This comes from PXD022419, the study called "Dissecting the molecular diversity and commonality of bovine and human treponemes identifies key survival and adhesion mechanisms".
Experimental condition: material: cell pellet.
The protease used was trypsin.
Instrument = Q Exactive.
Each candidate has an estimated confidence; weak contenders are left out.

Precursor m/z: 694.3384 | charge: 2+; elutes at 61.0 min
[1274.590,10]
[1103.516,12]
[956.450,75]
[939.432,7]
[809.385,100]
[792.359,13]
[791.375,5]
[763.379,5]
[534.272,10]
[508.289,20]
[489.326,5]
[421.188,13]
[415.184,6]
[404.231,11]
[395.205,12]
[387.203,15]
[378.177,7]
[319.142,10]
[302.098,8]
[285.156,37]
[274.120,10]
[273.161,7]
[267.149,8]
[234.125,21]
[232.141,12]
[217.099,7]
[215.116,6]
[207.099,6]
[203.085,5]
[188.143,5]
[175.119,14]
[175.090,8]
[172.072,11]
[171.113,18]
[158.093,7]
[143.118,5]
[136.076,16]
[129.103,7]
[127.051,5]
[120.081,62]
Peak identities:
  120.08 Imm-F
  136.08 Imm-Y
  143.12 a2
  158.09 y1-17
  171.11 b2
  172.07 internal GN
  175.12 y1
  215.12 y2-17
  232.14 y2
  267.15 b3-18
  285.16 b3
  302.10 internal N[+0.9840]GE
  319.14 internal GNF
  378.18 y3-17
  395.21 y3
  415.18 internal N[+0.9840]GEL
  508.29 y4
  791.38 y7-18
  792.36 y7-17
  809.39 y7
  939.43 y8-17
  956.45 y8
  1103.52 y9
  1274.59 y11
Best candidate: LGNFFN[+0.9840]GELYGR
Reliability: 70%
Runners-up: other (confidence 30%)
Precursor neutral mass: 1386.662 Da